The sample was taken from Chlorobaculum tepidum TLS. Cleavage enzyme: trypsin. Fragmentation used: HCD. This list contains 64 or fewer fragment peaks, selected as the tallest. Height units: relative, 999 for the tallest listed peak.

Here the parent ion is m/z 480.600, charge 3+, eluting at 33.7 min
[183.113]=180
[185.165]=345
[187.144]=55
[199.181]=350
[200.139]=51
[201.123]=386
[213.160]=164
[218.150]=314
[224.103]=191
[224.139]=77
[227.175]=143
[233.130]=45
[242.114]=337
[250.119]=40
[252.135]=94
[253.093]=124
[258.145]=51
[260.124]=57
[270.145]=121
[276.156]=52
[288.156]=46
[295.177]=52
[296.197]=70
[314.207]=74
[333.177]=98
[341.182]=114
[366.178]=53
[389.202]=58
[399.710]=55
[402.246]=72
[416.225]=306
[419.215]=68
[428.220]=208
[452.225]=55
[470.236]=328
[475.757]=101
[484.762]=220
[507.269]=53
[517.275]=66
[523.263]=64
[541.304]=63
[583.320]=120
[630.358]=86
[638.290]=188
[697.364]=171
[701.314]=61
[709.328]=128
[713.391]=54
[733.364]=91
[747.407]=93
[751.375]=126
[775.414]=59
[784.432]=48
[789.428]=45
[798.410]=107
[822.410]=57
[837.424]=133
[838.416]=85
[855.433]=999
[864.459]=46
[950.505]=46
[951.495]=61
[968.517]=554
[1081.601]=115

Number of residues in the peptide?
Peptide length = 14 residues.

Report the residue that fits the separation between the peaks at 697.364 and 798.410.
Difference 101.046, in line with threonine (T) (residue mass 101.048).

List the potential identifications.
1) ASTVILGTNLHDAK (confidence 0.99)

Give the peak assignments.
185.17 VI-CO internal; 199.18 IL-CO internal; 200.14 y2-H2O; 201.12 y2-NH3; 213.16 VI internal; 218.15 y2; 227.18 IL internal; 242.11 b3-H2O; 253.09 HD internal; 260.12 b3; 270.15 STV-H2O internal; 288.16 STV internal; 296.20 TVI-H2O internal; 314.21 TVI internal; 333.18 y3; 341.18 b4-H2O; 366.18 LHD internal; 399.71 y7++; 419.22 y8-H2O++; 428.22 y8++; 452.23 y4-H2O; 470.24 y4; 475.76 y9-H2O++; 484.76 y9++; 541.30 y10++; 583.32 y5; 697.36 y6; 798.41 y7; 837.42 y8-H2O; 855.43 y8; 950.51 y9-H2O; 951.50 y9-NH3; 968.52 y9; 1081.60 y10

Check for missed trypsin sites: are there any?
No missed cleavages.

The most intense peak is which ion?
The peak at m/z 855.433 is assigned to y8, which represents the last 8 residues (GTNLHDAK), charge 1+.

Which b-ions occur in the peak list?
b3.

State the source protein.
Molybdenum-pterin-binding protein (CT1765, Q8KBM1), residues 61 to 74.